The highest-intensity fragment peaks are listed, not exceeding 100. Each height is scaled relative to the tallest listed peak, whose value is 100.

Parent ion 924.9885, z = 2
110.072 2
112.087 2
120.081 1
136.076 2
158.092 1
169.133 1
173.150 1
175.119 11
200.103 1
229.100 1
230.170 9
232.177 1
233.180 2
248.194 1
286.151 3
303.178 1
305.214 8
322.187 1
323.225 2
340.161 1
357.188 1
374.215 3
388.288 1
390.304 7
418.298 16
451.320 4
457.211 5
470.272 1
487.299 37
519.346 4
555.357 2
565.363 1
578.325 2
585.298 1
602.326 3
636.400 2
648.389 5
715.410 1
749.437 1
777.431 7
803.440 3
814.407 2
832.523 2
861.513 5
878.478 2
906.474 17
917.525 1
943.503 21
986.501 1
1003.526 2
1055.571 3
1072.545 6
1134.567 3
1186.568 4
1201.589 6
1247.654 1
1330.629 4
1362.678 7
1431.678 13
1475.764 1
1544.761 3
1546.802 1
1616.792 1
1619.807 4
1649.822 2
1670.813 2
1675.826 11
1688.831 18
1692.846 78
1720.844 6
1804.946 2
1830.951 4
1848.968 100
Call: [TMTpro]-LTEEEPMLDLAQR
Assignment confidence: confident
Alternative assignments: -
Molecular formula: C73[13C]7H134N18[15N]2O27S
Theoretical neutral mass: 1847.9624 Da
Mass error: +0.1 ppm
Ion assignments: 112.09: R-NH3 immonium; 158.09: y1-NH3; 175.12: y1; 286.15: y2-NH3; 303.18: y2; 305.21: tag ion; 357.19: y3-NH3; 374.22: y3; 390.30: a1; 418.30: b1; 457.21: internal PMLD; 470.27: y4-NH3; 487.30: y4; 519.35: b2; 585.30: y5-NH3; 602.33: y5; 648.39: b3; 715.41: y6; 749.44: a4; 777.43: b4; 878.48: a5; 906.47: b5; 943.50: y8; 1003.53: b6; 1072.55: y9; 1134.57: b7; 1201.59: y10; 1247.65: b8; 1330.63: y11; 1362.68: b9; 1431.68: y12; 1475.76: b10; 1546.80: b11; 1848.97: p

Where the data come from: Species of origin: Python bivittatus. Sample details: material: heart ventricle tissue; mixed: pooled feeding timepoints (TMT multiplex). enzyme=trypsin. Acquired on Q Exactive HF-X. The peak lists were processed by MaxQuant, which moves fragments of known charge to their 1+ m/z.